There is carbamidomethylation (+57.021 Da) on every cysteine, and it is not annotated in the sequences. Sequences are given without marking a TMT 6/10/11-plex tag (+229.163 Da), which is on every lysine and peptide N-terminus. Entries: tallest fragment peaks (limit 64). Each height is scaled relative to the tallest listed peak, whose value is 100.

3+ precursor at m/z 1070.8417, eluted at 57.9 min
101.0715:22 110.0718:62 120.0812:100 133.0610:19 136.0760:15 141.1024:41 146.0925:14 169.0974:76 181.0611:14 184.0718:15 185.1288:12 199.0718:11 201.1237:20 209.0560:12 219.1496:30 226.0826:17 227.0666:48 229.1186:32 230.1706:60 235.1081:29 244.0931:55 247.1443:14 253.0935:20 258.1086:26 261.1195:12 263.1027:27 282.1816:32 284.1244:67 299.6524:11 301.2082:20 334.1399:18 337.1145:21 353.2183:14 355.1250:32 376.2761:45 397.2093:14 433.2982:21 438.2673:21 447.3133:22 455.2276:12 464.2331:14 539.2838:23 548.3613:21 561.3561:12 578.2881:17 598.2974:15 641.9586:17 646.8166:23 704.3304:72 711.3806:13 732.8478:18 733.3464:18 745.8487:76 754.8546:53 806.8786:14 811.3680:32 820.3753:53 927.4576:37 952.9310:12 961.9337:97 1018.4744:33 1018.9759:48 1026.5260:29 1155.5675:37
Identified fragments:
* 120.0812 = immonium F
* 961.9337 = b15(2+)
* 169.0974 = PA internal
* 745.8487 = b11-18(2+)
* 704.3304 = b10(2+)
* 284.1244 = PAD internal
* 110.0718 = immonium H
* 230.1706 = intact tag
* 244.0931 = y2-18
* 754.8546 = b11(2+)
* 820.3753 = b12(2+)
* 1018.9759 = b16(2+)+i
* 141.1024 = PA-28 internal
* 927.4576 = b6
* 1155.5675 = b8
* 1018.4744 = b16(2+)
* 229.1186 = EV internal
* 811.3680 = b12-18(2+)
* 282.1816 = LPA internal
* 219.1496 = FV-28 internal
* 235.1081 = DF-28 internal
* 1026.5260 = b7
* 263.1027 = DF internal
* 258.1086 = AAD internal
* 539.2838 = PAIAAD internal
* 646.8166 = b9(2+)
* 101.0715 = immonium Q
* 438.2673 = b2
* 201.1237 = LS internal
* 253.0935 = HD internal
* 301.2082 = b1
* 334.1399 = ADF internal
* 578.2881 = b8(2+)
* 598.2974 = b3
* 397.2093 = PADL internal
* 247.1443 = FV internal
* 464.2331 = b6(2+)
* 353.2183 = PAIA internal
* 711.3806 = b4
* 185.1288 = AI internal
* 952.9310 = b15-18(2+)
* 455.2276 = b6-18(2+)
* 299.6524 = b3(2+)
Peptide call: AHCLSEVEHDTMPADLPAIAADFVEDQ
Confidence: almost certain, 99%
Formula: C135[13C]4H213N34[15N]O48S2
Error: +5.7 ppm
Bonds covered: 13 of 26
Protein: Albumin (Alb, P07724)
Protein's organism: Mus musculus
Precursor neutral mass: 3209.503 Da
Order not fixed by the main ion series: S5-E6, P13-D15, P17-Q27

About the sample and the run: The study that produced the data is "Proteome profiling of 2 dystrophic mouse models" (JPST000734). Sample source (organism): Mus musculus. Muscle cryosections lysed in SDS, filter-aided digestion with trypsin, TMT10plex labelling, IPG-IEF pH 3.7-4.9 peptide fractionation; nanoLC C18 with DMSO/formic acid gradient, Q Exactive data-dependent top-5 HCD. Digested with trypsin. Fragment spectra were generated by HCD and measured on Q Exactive.